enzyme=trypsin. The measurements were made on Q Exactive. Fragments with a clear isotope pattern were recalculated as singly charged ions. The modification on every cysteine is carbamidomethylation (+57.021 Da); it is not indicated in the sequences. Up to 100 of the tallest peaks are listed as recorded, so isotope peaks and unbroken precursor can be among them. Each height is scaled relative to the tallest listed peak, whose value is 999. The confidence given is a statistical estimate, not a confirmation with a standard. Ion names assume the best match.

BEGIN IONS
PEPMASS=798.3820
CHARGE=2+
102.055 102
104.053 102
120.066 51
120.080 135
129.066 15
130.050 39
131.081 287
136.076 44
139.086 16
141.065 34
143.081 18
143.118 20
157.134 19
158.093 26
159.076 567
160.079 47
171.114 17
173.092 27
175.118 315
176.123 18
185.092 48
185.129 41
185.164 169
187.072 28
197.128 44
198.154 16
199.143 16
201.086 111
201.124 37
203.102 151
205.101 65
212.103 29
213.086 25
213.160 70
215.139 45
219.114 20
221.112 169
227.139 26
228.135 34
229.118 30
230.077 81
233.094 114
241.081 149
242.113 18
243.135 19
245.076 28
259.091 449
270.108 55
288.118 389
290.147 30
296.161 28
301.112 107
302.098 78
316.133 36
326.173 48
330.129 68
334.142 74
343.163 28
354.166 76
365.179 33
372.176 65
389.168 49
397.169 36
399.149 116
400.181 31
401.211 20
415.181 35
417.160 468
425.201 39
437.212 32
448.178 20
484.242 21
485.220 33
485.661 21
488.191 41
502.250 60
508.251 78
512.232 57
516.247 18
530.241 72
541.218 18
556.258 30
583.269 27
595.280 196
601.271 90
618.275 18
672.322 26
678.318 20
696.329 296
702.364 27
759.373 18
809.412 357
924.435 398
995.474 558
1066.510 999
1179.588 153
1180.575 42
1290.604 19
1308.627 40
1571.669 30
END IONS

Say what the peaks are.
102.055 (E immonium); 120.080 (F immonium); 131.081 (a2+); 141.065 (b2-H2O+); 143.081 (int(AA)); 157.134 (int(IA-CO)); 158.093 (y1-NH3+); 159.076 (b2+); 160.079 (b2+ isotope); 173.092 (int(AE-CO)); 175.118 (y1+); 176.123 (y1+ isotope); 185.129 (int(IA)); 187.072 (int(AD)); 197.128 (int(LT-H2O)); 201.086 (int(AE)); 201.124 (int(DL-CO)); 215.139 (int(LT)); 219.114 (int(AF)); 229.118 (int(DL)); 241.081 (int(EE-H2O)); 243.135 (int(EI)); 259.091 (int(EE)); 270.108 (b3-H2O+); 288.118 (b3+); 290.147 (y2+); 330.129 (int(AEE)); 354.166 (int(EEI-H2O)); 372.176 (int(EEI)); 389.168 (a4+); 399.149 (b4-H2O+); 417.160 (b4+); 437.212 (y3+); 502.250 (a5+); 508.251 (y4+); 512.232 (b5-H2O+); 530.241 (b5+); 583.269 (b6-H2O+); 595.280 (y5+); 672.322 (b7+); 678.318 (y6-H2O+); 696.329 (y6+); 809.412 (y7+); 924.435 (y8+); 995.474 (y9+); 1066.510 (y10+); 1179.588 (y11+); 1308.627 (y12+)

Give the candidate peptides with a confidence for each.
SAEEIAADLTSAFDR
Est. probability: 0.99
Alternatives: none

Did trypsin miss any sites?
None.

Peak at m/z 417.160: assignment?
Ion b4+ is the peak at m/z 417.160: the first 4 residues (SAEE), charge 1+.

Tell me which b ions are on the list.
b2, b3, b4, b5 and b7.